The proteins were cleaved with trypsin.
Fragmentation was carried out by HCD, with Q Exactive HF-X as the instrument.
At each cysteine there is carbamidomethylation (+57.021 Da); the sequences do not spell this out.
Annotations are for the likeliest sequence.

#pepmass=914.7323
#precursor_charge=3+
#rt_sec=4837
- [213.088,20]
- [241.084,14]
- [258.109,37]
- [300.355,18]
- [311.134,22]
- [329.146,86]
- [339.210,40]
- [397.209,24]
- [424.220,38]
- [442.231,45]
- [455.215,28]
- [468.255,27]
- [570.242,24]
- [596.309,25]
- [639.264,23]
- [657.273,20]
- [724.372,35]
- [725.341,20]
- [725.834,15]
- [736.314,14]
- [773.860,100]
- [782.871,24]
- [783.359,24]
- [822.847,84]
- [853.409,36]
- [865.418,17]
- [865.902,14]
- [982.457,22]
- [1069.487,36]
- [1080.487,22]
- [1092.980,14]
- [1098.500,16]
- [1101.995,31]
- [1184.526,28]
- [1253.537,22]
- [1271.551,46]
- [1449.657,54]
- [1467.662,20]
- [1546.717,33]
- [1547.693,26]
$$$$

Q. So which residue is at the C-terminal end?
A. Arginine, R.

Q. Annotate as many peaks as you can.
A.
339.210	y3
468.255	y4
596.309	y5
724.372	y6
853.409	y7
982.457	y8
1069.487	y9
1184.526	y10
822.847	y14 2+
258.109	b2
329.146	b3
442.231	b4
1098.500	b10
1253.537	y11-H3PO4
1449.657	y13-H3PO4
725.341	y13-H3PO4 2+
1546.717	y14-H3PO4
773.860	y14-H3PO4 2+
1101.995	y20-H3PO4 2+
241.084	b2-NH3
311.134	b3-H2O
424.220	b4-H2O
1080.487	b10-H2O
213.088	int(PD)
397.209	int(AIPD)
455.215	int(PDLE)
570.242	int(PDLED)
657.273	int(PDLEDS)

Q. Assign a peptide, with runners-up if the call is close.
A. QEAIPDLEDSPPVS(+79.97)DSEEQQESAR(+6.02) - 98%

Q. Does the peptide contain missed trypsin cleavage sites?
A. There are none.

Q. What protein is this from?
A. Death-inducer obliterator 1 (DIDO1, Q9BTC0), residues 796 to 819.

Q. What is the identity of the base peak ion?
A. m/z 773.860 is y14-H3PO4 2+: the last 14 residues (PPVSDSEEQQESAR), charge 2+ after loss of phosphoric acid.

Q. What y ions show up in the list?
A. y3, y4, y5, y6, y7, y8, y9, y10 and y14.